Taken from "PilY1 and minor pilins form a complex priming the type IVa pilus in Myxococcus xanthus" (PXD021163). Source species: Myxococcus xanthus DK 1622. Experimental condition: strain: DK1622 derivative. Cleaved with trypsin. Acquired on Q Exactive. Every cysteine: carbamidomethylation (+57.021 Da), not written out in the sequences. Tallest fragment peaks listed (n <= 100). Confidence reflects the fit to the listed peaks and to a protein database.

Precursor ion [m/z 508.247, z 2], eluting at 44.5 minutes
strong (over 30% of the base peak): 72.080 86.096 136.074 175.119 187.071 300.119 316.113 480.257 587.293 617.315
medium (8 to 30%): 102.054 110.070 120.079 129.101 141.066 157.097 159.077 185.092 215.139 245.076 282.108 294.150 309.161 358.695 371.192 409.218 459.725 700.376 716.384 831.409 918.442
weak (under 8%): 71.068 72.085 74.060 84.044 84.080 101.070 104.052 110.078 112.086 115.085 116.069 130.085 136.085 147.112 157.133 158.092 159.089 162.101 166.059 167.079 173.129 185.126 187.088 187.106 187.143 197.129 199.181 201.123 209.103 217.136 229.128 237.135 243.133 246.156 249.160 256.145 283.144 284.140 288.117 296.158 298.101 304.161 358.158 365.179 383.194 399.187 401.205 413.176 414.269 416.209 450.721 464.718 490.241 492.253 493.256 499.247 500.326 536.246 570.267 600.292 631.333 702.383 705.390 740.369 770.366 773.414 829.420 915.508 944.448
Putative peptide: ADEIPWER
Estimated probability: 99%
Mods: none
Calculated mass: 1014.4771 Da
Explained intensity: 39%
Bond coverage: 7 of 7
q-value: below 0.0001
Precursor neutral mass: 1014.479 Da
Residues whose order the peaks leave open: none
Peak assignments: 84.044 E-H2O immonium, 86.096 L/I immonium, 102.054 E immonium, 112.086 R-NH3 immonium, 158.092 y1-NH3, 159.077 a2, 159.089 W immonium, 175.119 y1, 187.071 b2, 288.117 a3, 294.150 y4++, 298.101 b3-H2O, 304.161 y2, 316.113 b3, 358.158 DEI internal, 490.241 y3, 570.267 y4-NH3, 587.293 y4, 700.376 y5, 829.420 y6, 944.448 y7